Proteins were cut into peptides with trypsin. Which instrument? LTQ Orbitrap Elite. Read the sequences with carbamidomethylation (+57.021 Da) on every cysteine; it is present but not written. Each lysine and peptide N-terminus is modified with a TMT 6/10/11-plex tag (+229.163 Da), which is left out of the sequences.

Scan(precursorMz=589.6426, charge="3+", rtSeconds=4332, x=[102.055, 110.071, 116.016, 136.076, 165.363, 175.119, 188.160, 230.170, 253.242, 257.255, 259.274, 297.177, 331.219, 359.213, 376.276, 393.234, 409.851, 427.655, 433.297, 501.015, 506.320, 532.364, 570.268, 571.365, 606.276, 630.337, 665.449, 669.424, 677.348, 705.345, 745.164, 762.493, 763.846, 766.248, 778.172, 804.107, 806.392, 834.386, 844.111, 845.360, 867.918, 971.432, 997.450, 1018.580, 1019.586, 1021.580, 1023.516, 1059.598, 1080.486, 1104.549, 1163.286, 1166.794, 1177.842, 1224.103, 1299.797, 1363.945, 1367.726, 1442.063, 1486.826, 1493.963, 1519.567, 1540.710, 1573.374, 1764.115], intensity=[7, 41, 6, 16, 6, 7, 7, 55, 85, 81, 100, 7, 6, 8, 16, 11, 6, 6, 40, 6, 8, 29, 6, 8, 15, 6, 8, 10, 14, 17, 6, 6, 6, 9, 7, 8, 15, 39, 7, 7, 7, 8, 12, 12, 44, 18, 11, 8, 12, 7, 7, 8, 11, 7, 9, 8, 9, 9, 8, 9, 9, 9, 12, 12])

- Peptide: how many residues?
  Peptide length = 11 residues.

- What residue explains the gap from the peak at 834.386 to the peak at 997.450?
  Gap: 163.064 | Match: tyrosine (Y) | Residue mass: 163.063

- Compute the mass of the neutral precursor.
  Result 1765.906 Da; calc: (m/z − 1.00728) × 3.

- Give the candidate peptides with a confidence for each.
  ESCVEYTHVGK [99%]

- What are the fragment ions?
  102.055 is immonium E, 110.071 is immonium H, 136.076 is immonium Y, 230.170 is intact tag, 331.219 is a1, 359.213 is b1, 376.276 is y1, 433.297 is y2, 532.364 is y3, 606.276 is b3, 669.424 is y4, 677.348 is a4, 705.345 is b4, 806.392 is a5, 834.386 is b5, 997.450 is b6, 1080.486 is b7-H2O

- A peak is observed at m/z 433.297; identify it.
  You are looking at y2 at m/z 433.297, which corresponds to the last 2 residues (GK), charge 1+.

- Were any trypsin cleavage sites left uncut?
  Count: 0.

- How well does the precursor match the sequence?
  Using the theoretical m/z of 589.6431, one obtains an error of -0.8 ppm.

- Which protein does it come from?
  NADP-dependent oxidoreductase domain-containing protein (MGAL_10B038177, A0A8B6GM89), residues 6 to 16.